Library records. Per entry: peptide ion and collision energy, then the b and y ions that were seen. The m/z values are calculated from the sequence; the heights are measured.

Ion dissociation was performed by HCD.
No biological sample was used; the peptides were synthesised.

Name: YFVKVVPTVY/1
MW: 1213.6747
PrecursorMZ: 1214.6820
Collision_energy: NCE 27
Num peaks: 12
311.14 13 b2
410.21 15 b3
479.25 8 y4
538.30 13 b4
578.32 6 y5
637.37 55 b5
736.44 100 b6
805.48 5 y7
833.49 3 b7
904.55 1 y8
934.54 5 b8
1033.61 17 b9

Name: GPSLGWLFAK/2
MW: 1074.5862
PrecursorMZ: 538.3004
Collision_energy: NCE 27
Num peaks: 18
147.11 7 y1
155.08 27 b2
218.15 11 y2
242.11 30 b3
355.20 8 b4
365.22 16 y3
412.22 2 b5
417.75 1 y7(2+)
478.30 12 y4
509.79 19 y9(2+)
598.30 2 b6
664.38 20 y5
711.38 3 b7
721.40 100 y6
834.49 29 y7
858.45 2 b8
921.52 55 y8
929.49 2 b9

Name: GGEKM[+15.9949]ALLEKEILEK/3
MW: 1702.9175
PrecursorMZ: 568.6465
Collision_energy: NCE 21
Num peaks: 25
147.11 57 y1
276.16 14 y2
352.18 22 b7(2+)
380.23 30 y6(2+)
389.24 9 y3
408.72 11 b8(2+)
444.76 16 y7(2+)
473.24 11 b9(2+)
501.30 25 y8(2+)
502.32 16 y4
537.29 12 b10(2+)
590.26 15 b6
601.81 24 b11(2+)
631.37 31 y5
658.35 27 b12(2+)
666.88 22 y11(2+)
703.34 37 b7
714.89 32 b13(2+)
730.92 18 y12(2+)
759.46 22 y6
779.41 100 b14(2+)
816.43 26 b8
888.50 24 y7
945.47 19 b9
1001.59 12 y8

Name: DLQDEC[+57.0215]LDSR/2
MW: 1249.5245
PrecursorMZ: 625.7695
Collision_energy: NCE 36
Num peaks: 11
175.12 13 y1
229.12 19 b2
262.15 100 y2
357.18 5 b3
377.18 22 y3
472.20 3 b4
490.26 18 y4
650.29 35 y5
779.34 41 y6
894.36 72 y7
1022.42 25 y8

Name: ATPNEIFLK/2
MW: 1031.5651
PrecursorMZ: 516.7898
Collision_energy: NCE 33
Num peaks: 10
147.11 51 y1
173.09 27 b2
260.20 28 y2
407.27 23 y3
430.75 100 y7(2+)
481.27 3 y8(2+)
520.35 12 y4
649.39 21 y5
763.43 47 y6
860.49 60 y7

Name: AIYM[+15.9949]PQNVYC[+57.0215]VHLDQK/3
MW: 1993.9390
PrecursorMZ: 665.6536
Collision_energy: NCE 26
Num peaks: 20
185.13 7 b2
275.17 8 y2
348.19 13 b3
390.20 2 y3
495.23 9 b4
503.28 2 y4
531.76 1 y8(2+)
638.31 2 y10(2+)
640.34 5 y5
702.34 2 y11(2+)
739.41 2 y6
750.87 100 y12(2+)
824.38 13 y13(2+)
860.89 1 b14(2+)
899.44 4 y7
905.92 14 y14(2+)
1062.50 6 y8
1161.57 1 y9
1275.61 3 y10
1500.73 2 y12

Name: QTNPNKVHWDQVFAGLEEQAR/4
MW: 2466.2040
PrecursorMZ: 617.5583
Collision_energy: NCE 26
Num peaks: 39
175.12 14 y1
230.11 8 b2
246.16 9 y2
252.13 2 y4(2+)
316.65 2 y5(2+)
342.18 2 b6(2+)
344.16 4 b3
373.20 8 y6(2+)
374.21 16 y3
401.71 5 y7(2+)
437.22 5 y8(2+)
450.22 4 b11(3+)
483.24 3 b12(3+)
503.26 58 y4
510.76 4 y9(2+)
532.26 4 b13(3+)
553.28 3 b9(2+)
555.94 4 b14(3+)
574.95 2 b15(3+)
610.79 5 b10(2+)
632.30 100 y5
674.82 41 b11(2+)
681.84 1 y12(2+)
683.35 9 b6
724.36 88 b12(2+)
745.38 16 y6
774.88 2 y13(2+)
780.39 3 y20(3+)
782.42 1 b7
797.89 30 b13(2+)
802.41 54 y7
833.41 15 b14(2+)
861.92 64 b15(2+)
873.44 33 y8
918.46 9 b16(2+)
919.47 3 b8
982.98 4 b17(2+)
1020.51 6 y9
1105.55 2 b9